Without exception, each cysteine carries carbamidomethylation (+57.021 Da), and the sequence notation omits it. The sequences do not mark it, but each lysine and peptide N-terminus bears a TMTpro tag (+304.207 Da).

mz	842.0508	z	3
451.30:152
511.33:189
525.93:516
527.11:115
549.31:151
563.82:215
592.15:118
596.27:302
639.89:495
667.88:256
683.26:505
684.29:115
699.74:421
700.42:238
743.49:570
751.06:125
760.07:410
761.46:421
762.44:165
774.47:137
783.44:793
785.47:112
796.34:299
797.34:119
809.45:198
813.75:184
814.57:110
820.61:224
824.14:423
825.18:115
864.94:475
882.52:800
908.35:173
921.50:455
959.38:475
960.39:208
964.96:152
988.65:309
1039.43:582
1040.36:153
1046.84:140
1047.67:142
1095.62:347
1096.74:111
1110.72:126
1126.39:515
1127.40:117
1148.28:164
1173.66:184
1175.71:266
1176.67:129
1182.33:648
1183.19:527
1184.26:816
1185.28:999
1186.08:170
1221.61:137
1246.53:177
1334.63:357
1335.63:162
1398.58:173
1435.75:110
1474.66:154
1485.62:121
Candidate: DGDSCSISPQDVYLSNFCR (90%)
Molecular formula: C99[13C]7H163N27[15N]2O38S2; Mass error: -1.0 ppm; Share of listed intensity explained: 40%; Cleavages seen: 9 of 18; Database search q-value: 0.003; Organism: Homo sapiens
Labelled peaks: 596.27 y4, 683.26 y5, 796.34 y6, 959.38 y7, 1398.58 y11, 699.74 y11++, 1485.62 y12, 743.49 y12++, 592.15 b3, 1039.43 b7, 1126.39 b8, 783.44 b12++, 864.94 b13++, 921.50 b14++, 964.96 b15++, 1095.62 b17++, 1175.71 b18++, 908.35 b6-H2O, 774.47 b12-H2O++, 684.29 y5 iso1, 797.34 y6 iso1, 960.39 y7 iso1, 1040.36 b7 iso1, 1127.40 b8 iso1

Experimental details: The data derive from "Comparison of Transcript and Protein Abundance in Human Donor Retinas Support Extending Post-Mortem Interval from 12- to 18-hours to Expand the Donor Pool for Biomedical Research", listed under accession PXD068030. Biological source: Homo sapiens. Experimental condition: material: retina (macular punch inferior to fovea); mixed in multiplex: post-mortem interval 12 h and 18 h, 7 donors; fraction: high pH fraction 22% acetonitrile. Protease for the digest: trypsin. Instrument used: Orbitrap Eclipse. Fragmentation used: CID. The fragment scans are low resolution (about ±0.5 m/z).